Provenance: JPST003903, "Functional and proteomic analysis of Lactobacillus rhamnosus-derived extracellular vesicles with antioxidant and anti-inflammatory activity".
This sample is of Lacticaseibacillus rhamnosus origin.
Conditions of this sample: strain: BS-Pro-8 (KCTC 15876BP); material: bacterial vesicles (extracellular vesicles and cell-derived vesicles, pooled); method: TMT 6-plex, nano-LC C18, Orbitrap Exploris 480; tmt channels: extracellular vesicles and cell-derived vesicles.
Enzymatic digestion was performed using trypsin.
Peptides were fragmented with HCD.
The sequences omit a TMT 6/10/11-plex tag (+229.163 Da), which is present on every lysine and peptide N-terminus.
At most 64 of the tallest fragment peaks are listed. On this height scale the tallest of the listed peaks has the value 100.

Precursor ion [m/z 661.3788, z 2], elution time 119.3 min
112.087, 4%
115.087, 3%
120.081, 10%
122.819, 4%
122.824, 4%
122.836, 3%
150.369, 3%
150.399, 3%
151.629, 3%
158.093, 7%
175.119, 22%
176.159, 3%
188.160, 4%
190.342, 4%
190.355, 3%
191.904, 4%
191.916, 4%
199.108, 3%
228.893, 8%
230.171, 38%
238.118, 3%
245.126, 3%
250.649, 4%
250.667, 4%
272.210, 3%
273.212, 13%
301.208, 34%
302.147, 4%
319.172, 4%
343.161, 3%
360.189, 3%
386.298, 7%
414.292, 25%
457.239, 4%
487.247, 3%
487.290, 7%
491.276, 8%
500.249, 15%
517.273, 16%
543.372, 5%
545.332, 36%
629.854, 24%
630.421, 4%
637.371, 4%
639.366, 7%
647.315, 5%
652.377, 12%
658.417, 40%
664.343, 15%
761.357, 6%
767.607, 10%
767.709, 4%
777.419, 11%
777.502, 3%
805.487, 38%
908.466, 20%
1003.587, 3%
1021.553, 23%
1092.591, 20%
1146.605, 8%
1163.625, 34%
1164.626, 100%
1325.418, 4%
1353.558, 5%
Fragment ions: 112.087 Imm-R-NH3, 120.081 Imm-F, 158.093 y1-NH3, 175.119 y1, 199.108 int PT, 230.171 whole tag, 245.126 y2-NH3, 273.212 a1, 301.208 b1, 302.147 y3-NH3, 319.172 y3, 343.161 int PTGS, 386.298 a2, 414.292 b2, 500.249 y5-NH3, 517.273 y5, 545.332 b3, 630.421 a4, 647.315 y6-NH3, 652.377 p-H2O^2+, 658.417 b4, 664.343 y6, 777.419 y7, 805.487 b5, 908.466 y8, 1003.587 b7, 1021.553 y9
Peptide candidates:
1. ALMIFPTGSR	99%
Modifications: only the fixed ones
Elemental formula: C57[13C]4H101N14[15N]O15S
Intensity explained: 56%
Bonds covered: 7 of 9
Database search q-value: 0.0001
Neutral mass: 1320.743 Da
Residues whose order the peaks leave open: P6-T7, G8-S9